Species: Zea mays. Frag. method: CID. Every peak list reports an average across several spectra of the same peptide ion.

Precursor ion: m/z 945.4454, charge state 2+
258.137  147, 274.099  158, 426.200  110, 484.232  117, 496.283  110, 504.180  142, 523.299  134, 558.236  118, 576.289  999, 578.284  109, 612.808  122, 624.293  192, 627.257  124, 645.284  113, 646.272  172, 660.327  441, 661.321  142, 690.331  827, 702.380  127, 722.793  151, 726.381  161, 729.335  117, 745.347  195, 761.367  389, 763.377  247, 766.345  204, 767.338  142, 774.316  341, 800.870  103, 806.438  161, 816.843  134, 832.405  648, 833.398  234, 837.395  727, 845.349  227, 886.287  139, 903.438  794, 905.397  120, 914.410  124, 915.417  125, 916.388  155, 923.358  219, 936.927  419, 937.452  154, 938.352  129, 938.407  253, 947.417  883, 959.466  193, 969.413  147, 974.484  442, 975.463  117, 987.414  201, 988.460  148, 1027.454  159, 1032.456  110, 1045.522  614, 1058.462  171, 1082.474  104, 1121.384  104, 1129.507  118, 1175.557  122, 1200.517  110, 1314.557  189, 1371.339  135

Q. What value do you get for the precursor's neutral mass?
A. Applying (m/z − 1.00728) × 2 yields 1888.876 Da.

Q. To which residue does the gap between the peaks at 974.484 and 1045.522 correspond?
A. Taking the difference yields 71.038, in agreement with alanine (A), residue mass 71.037.

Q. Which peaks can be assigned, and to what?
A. 576.289 = y6; 690.331 = y7 +N; 761.367 = y8 +A; 832.405 = y9 +A; 903.438 = y10 +A; 974.484 = y11 +A; 1045.522 = y12 +A; 837.395 = y19(2+); 274.099 = b3 +SEG; 774.316 = b8; 845.349 = b9 +A; 916.388 = b10 +A; 987.414 = b11 +A; 1058.462 = b12 +A; 1129.507 = b13 +A; 1200.517 = b14 +A; 1314.557 = b15 +N; 969.413 = b11-18; 936.927 = parent-17(2+); 258.137 = LGS internal; 833.398 = y9+i

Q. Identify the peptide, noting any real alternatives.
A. SEGLGSDQAAAAAANPGSTSK (very high, 99%)

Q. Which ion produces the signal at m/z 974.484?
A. m/z 974.484 is y11: the last 11 residues (AAAANPGSTSK), charge 1+.